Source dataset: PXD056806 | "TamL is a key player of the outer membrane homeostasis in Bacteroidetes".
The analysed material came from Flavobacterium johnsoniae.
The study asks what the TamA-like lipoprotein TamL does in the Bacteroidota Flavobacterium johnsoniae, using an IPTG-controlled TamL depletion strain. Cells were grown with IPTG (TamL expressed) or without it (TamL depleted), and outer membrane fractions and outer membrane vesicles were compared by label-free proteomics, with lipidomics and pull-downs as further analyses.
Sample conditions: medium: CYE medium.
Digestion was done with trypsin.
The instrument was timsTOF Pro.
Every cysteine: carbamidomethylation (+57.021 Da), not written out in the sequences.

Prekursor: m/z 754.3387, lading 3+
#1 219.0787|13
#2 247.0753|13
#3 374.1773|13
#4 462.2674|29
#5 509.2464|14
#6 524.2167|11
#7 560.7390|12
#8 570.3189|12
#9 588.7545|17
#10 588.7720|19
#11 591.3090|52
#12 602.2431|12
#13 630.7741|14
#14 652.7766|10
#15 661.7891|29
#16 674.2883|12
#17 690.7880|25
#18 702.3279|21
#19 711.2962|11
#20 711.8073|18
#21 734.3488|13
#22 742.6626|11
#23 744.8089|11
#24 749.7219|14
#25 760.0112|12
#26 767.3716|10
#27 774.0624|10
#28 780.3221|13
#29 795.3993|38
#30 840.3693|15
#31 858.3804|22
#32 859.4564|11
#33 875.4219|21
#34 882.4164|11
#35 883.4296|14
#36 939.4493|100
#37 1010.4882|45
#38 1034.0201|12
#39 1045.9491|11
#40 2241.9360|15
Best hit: EKDEQDIFDMAGSGFESTVR
Confidence in the match: good, 90%
Formula: C95H145N25O37S
Theoretical neutral mass: 2259.9954 Da
Mass error: -0.5 ppm
Backbone bonds with an ion: 8 of 19
Measured neutral mass: 2259.994 Da
Matched peaks:
ion	m/z
y4	462.27
y5	591.31
y7	795.40
y8	882.42
y9	939.45
y10	1010.49
b7	858.38
b9^2	560.74
b11^2	661.79
b7-H2O	840.37
b11-H2O^2	652.78
int DM-CO	219.08
int DM	247.08